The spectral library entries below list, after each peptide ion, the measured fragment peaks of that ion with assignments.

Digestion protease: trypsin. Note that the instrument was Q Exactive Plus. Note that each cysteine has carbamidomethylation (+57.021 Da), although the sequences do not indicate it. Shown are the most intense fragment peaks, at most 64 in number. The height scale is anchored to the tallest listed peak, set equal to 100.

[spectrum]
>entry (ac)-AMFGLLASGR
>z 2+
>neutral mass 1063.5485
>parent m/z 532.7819
M/Z  Abund  assignment
86.097  44  imm(L/I)
104.053  85  imm(M)
120.081  66  imm(F)
245.095  64  b2
251.122  14
319.170  14  y3
336.135  14  internal MFG
390.209  47  y4
392.162  38  b3
449.186  52  b4
503.292  80  y5
616.377  47  y6
673.398  100  y7
820.467  42  y8
Confidence: almost certain, 99%

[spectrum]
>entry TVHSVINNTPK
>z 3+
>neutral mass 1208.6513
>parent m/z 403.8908
M/Z  Abund  assignment
84.045  10
84.081  18  imm(K-NH3)
86.097  100  imm(L/I)
87.056  11  imm(N)
102.055  7
110.072  20  imm(H)
120.081  31
129.102  17  y1-H2O
130.086  8  y1-NH3
136.076  5
141.102  13
147.113  14  y1
165.102  8
169.097  24
173.128  11  a2
199.108  4  internal TP
201.123  4  b2
207.087  5  internal HS-H2O
225.099  6  internal HS
226.155  5  y2-H2O
227.102  12
229.093  7  internal NN
237.135  5  internal VH
239.642  9
240.136  4
244.165  37  y2
248.648  26
258.145  7
266.149  7
276.133  4
276.160  6
287.148  27
298.140  13
305.190  9
337.187  34  y9+++
338.185  22  b3
345.214  6  y3
387.185  7
395.193  13
407.203  19  b4-H2O
425.215  14  b4
427.181  5
430.231  5
434.238  4
441.248  5  y4-H2O
459.256  9  y4
466.230  4
476.234  10
477.243  5
488.256  5
496.287  5  a5
506.272  39  b5-H2O
513.262  3
524.283  13  b5
531.277  14
538.259  4
555.284  5  y5-H2O
556.274  17  y5-NH3
563.283  13
573.295  63  y5
584.266  4
642.312  5
644.325  7
686.387  6  y6
Confidence: almost certain, 99%

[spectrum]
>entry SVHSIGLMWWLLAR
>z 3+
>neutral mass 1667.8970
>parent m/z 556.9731
M/Z  Abund  assignment
130.065  19
132.081  11
158.092  1  y1-NH3
159.091  100  imm(W)
170.060  6
175.119  16  y1
187.086  9
199.180  1  internal LL-CO
214.097  3
225.099  3  internal HS
227.175  2  internal LL
229.129  4  y2-NH3
246.156  10  y2
255.149  1
272.175  3  internal WL-CO
290.131  3  internal MW-CO
300.170  3  internal WL
306.155  2  b3-H2O
318.127  3  internal MW
321.192  7  y5-NH3++
324.168  6  b3
333.699  3
342.213  3  y3-NH3
345.171  3  internal WW-CO
356.139  1
359.239  33  y3
373.163  3  internal WW
393.188  3  b4-H2O
411.199  7  b4
413.209  1
414.229  3  y6-NH3++
472.324  62  y4
492.262  1
496.286  1  a5
506.270  8  b5-H2O
508.284  3
522.264  1
524.282  4  b5
563.294  4  b6-H2O
581.304  17  b6
619.319  1
639.331  1
658.402  65  y5
666.393  6  a7
676.376  8  b7-H2O
694.388  30  b7
698.396  3
712.346  2
797.433  3  a8
807.413  5  b8-H2O
825.426  21  b8
844.481  28  y6
967.520  3
975.523  2  y7
983.513  1  a9
993.489  2  b9-H2O
1011.506  10  b9
Confidence: almost certain, 99%